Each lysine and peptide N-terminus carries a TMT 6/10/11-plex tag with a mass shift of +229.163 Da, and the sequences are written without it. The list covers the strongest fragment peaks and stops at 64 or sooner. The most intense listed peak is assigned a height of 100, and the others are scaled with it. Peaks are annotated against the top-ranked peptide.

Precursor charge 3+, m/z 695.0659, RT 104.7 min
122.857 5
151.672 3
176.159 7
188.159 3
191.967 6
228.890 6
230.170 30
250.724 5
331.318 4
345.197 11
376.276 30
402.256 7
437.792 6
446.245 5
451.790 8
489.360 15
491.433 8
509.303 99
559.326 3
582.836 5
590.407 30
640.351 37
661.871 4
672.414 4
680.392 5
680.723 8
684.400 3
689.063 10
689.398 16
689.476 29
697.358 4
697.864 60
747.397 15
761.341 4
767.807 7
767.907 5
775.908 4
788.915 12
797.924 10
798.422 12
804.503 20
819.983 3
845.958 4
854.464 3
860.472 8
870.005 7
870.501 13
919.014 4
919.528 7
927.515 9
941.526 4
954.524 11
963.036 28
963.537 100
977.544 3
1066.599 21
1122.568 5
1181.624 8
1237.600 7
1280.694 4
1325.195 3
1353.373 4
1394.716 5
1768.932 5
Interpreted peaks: 509.303 -> b5++, 697.864 -> b8++, 640.351 -> b7++, 230.170 -> whole tag, 376.276 -> y1, 590.407 -> y3, 689.476 -> y4, 1066.599 -> y7, 804.503 -> y5, 689.398 -> precursor-NH3+++, 489.360 -> y2, 747.397 -> b9++, 870.501 -> y11++ M+1, 798.422 -> b10++ M+1, 788.915 -> b10-H2O++, 345.197 -> b1, 797.924 -> b10++, 689.063 -> precursor-H2O+++, 451.790 -> b4++, 1181.624 -> y8, 919.528 -> y6, 402.256 -> b3++, 870.005 -> y11++, 1394.716 -> b8, 446.245 -> b2, 582.836 -> b6++, 845.958 -> b11-NH3++, 1280.694 -> y9, 854.464 -> b11++
Assignment: DTKVDFDDVTIK (high)
Molecular formula: C85[13C]12H158N17[15N]3O29; Calculated mass: 2082.1817 Da; Precursor mass error: -2.8 ppm; Share of listed intensity explained: 64%; Stretches of unproven order: none

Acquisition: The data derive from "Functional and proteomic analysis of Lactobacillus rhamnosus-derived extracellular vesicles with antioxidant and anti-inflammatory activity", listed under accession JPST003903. Sample: Lacticaseibacillus rhamnosus. Sample details: strain: BS-Pro-8 (KCTC 15876BP); material: bacterial vesicles (extracellular vesicles and cell-derived vesicles, pooled); method: TMT 6-plex, nano-LC C18, Orbitrap Exploris 480; tmt channels: extracellular vesicles and cell-derived vesicles. Proteolysis was carried out with trypsin. Ions fragmented via HCD.